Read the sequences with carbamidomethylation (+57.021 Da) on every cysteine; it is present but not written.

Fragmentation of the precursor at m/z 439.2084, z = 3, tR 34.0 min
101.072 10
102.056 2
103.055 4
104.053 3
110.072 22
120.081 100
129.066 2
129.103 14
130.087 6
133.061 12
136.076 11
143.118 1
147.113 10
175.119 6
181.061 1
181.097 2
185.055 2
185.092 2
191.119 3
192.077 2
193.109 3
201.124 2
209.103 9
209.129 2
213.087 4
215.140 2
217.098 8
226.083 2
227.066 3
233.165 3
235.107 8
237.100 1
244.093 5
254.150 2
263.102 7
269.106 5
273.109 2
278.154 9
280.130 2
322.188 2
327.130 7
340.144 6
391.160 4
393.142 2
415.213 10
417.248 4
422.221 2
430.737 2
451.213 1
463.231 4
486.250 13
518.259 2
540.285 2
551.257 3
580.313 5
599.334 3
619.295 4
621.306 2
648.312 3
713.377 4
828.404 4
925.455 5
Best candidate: FDQPDNIAHMK
Conf.: secure
Not ruled out: -
Precursor error: +0.5 ppm | Precursor neutral mass: 1314.603 Da | Order taken from the database: F1-D2
Assigned peaks:
immonium Q 101.07
immonium M 104.05
immonium H 110.07
immonium F 120.08
y1-H2O 129.10
y1-NH3 130.09
y1 147.11
int(PD-CO) 185.09
int(AH) 209.10
int(PD) 213.09
a2 235.11
int(DQ) 244.09
b2 263.10
int(HM) 269.11
y2 278.15
int(IAH) 322.19
int(PDN) 327.13
int(AHM) 340.14
b3 391.16
y3 415.21
y8(2+) 463.23
y4 486.25
y9-H2O(2+) 518.26
y5 599.33
int(PDNIAH) 648.31
y6 713.38
y7 828.40
y8 925.46

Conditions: The sample analysed here came from Homo sapiens. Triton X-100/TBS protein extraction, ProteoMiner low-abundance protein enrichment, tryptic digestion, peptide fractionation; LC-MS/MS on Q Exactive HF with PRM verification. The sample: material: liver tissue; method: LC-MS/MS, Q Exactive HF. Acquired with HCD fragmentation.